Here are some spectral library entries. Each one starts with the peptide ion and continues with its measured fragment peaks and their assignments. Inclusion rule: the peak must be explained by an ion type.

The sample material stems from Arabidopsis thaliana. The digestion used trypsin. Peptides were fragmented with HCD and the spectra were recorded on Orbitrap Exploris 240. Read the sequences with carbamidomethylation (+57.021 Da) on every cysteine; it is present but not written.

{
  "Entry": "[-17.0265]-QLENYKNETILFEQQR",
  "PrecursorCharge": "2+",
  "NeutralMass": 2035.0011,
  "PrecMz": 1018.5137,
  "masses": [120.081, 136.076, 175.119, 197.129, 225.124, 226.083, 244.093, 250.119, 278.115, 286.152, 292.166, 303.179, 354.168, 405.177, 431.237, 440.216, 468.210, 560.281, 603.280, 631.274, 690.324, 703.378, 707.350, 742.344, 784.912, 820.435, 833.426, 841.927, 855.405, 856.392, 873.413, 933.521, 985.433, 1002.457, 1010.001, 1034.566, 1103.513, 1145.601, 1146.585, 1163.608, 1259.645, 1260.629, 1277.652, 1388.723, 1405.753],
  "heights": [67, 158, 240, 109, 123, 119, 242, 85, 39, 37, 143, 89, 159, 44, 224, 159, 401, 323, 74, 338, 36, 173, 490, 81, 67, 622, 35, 63, 49, 132, 121, 284, 44, 130, 460, 415, 38, 60, 36, 401, 49, 97, 999, 42, 311],
  "assignment": ["imm. F", "imm. Y", "y1", "a2", "b2", "internal-EN-H2O", "internal-EN", "internal-NY-CO", "internal-NY", "y2-NH3", "internal-YK", "y2", "b3", "internal-FEQ", "y3", "a4", "b4", "y4", "a5", "b5", "y5-NH3", "y11^2", "y5", "b6-NH3", "y12^2", "y6", "y13-NH3^2", "y13^2", "b7-H2O", "b7-NH3", "b7", "y7", "b8-NH3", "b8", "precursor-NH3^2", "y8", "b9", "y9-H2O", "y9-NH3", "y9", "y10-H2O", "y10-NH3", "y10", "y11-NH3", "y11"]
}
P(correct): 99%

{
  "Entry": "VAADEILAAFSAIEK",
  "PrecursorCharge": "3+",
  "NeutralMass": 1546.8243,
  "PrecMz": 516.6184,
  "masses": [120.081, 129.103, 130.087, 143.119, 147.114, 171.114, 187.072, 215.140, 243.135, 245.079, 258.145, 276.158, 288.136, 306.147, 316.117, 357.178, 358.163, 387.154, 389.240, 429.199, 460.279, 486.222, 547.311, 571.315, 599.305, 694.383, 712.395, 765.422, 836.456],
  "heights": [999, 139, 73, 163, 178, 196, 52, 64, 56, 51, 51, 90, 84, 69, 105, 51, 54, 72, 71, 54, 78, 148, 197, 71, 199, 370, 73, 262, 245],
  "assignment": ["imm. F", "y1-H2O", "y1-NH3", "a2", "y1", "b2", "internal-AD", "internal-EI-CO", "internal-EI", "internal-DE", "y2-H2O", "y2", "internal-AFS-H2O", "internal-AFS", "internal-ADE", "b4", "internal-DEI", "internal-AADE", "y3", "internal-ADEI", "y4", "b5", "y5", "a6", "b6", "y6", "b7", "y7", "y8"]
}
P(correct): 99%